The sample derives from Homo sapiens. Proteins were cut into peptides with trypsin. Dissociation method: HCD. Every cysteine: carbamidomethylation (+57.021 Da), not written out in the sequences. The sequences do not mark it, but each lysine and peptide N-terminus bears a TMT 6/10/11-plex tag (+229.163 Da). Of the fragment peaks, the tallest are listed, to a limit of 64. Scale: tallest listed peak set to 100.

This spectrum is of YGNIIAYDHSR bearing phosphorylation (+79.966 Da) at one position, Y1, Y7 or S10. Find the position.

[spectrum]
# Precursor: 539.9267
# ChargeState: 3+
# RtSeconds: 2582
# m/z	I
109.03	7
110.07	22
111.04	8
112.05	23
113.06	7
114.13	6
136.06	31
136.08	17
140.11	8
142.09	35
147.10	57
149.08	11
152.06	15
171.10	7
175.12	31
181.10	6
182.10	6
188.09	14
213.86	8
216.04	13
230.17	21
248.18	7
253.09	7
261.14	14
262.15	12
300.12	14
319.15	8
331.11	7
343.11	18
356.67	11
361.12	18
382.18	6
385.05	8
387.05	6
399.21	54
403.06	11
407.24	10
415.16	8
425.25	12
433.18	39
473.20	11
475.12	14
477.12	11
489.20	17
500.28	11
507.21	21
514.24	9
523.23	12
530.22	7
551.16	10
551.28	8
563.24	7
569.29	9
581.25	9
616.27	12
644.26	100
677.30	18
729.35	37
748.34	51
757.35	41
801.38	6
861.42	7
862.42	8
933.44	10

ion(s): b3 at 644.26, y6 at 748.34 and b4 at 757.35 | fits: Y1 | does not fit: Y7. The modification must be on Y1, not on S10, to fit y3 at 399.21, b3 at 644.26 and y6 at 748.34. With the modification at Y1, the peptide reads Y[+79.9663]GNIIAYDHSR.

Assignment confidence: confident
Peak identities: b3 at 644.26; y3 at 399.21; y6 at 748.34; b4 at 757.35; a4 at 729.35; y1 at 175.12; immonium H at 110.07; cleaved tag at 230.17; y5 at 677.30; immonium Y at 136.08; immonium Y(ph) at 216.04; a3 at 616.27; y2 at 262.15; b1 at 473.20; y4 at 514.24; b2 at 530.22; y7 at 861.42; y3-NH3 at 382.18